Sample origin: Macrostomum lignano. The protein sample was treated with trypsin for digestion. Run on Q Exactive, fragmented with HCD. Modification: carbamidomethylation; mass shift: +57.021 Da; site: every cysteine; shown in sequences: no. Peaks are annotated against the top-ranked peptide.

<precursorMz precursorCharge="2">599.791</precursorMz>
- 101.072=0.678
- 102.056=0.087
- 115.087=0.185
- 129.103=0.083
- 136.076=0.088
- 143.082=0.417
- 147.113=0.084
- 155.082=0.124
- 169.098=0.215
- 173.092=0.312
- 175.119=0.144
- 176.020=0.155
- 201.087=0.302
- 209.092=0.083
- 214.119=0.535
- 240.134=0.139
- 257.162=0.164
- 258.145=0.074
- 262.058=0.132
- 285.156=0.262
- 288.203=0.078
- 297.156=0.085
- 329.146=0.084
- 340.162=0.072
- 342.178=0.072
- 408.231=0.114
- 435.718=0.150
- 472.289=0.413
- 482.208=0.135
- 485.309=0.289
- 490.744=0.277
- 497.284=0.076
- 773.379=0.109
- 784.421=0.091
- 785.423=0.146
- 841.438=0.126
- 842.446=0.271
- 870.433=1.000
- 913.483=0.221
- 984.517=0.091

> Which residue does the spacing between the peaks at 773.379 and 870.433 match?
Measured gap 97.054 versus residue mass 97.053: a match to proline (P).

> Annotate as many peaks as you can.
* 175.119 = y1+
* 472.289 = y4+
* 773.379 = y7+
* 870.433 = y8+
* 435.718 = y8++
* 201.087 = b2+
* 329.146 = b3+
* 490.744 = y9-H2O++
* 173.092 = a2+
* 101.072 = imm. Q
* 102.056 = imm. E

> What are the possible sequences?
AEQPGDEPLSR (confidence 99%)

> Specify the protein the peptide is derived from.
Adhesion protein 2 (A0A411ACY6), residues 2052 to 2062; it is shared, with other genes numbering 6.

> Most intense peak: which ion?
That peak, m/z 870.433, is y8+: the last 8 residues (PGDEPLSR), charge 1+.